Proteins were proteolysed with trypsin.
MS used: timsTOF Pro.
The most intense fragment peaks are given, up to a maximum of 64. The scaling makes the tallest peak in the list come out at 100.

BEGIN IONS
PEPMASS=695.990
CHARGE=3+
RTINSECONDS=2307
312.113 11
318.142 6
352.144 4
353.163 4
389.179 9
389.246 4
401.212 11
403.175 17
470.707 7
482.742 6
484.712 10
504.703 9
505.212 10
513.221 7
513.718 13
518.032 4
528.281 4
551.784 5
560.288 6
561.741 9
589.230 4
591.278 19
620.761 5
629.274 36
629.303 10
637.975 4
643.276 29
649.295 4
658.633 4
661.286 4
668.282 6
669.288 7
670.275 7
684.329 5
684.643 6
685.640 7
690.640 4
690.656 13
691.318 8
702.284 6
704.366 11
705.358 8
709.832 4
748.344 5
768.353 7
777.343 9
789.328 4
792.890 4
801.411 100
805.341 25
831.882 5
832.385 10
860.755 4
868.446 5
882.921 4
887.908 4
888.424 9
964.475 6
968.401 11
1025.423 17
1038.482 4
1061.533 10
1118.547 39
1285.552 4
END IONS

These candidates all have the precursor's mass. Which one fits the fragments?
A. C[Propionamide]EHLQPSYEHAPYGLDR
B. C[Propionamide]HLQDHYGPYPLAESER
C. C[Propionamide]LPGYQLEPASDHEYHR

B. b and y ions matched to peaks: 0 for A, 22 for B and 2 for C.

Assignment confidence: secure, 99%
Annotation: 312.113 (b2), 401.212 (y7^2+), 403.175 (b6^2+), 482.742 (y8^2+), 484.712 (b7^2+), 504.703 (b8-17^2+), 513.221 (b8^2+), 561.741 (b9^2+), 591.278 (y5), 637.975 (y16^3+), 643.276 (b10^2+), 668.282 (b5), 704.366 (y6), 709.832 (y12^2+), 748.344 (b12^2+), 777.343 (a6), 801.411 (y7), 805.341 (b6), 887.908 (y15^2+), 964.475 (y8), 968.401 (b7), 1025.423 (b8), 1061.533 (y9), 1118.547 (y10), 1285.552 (b10)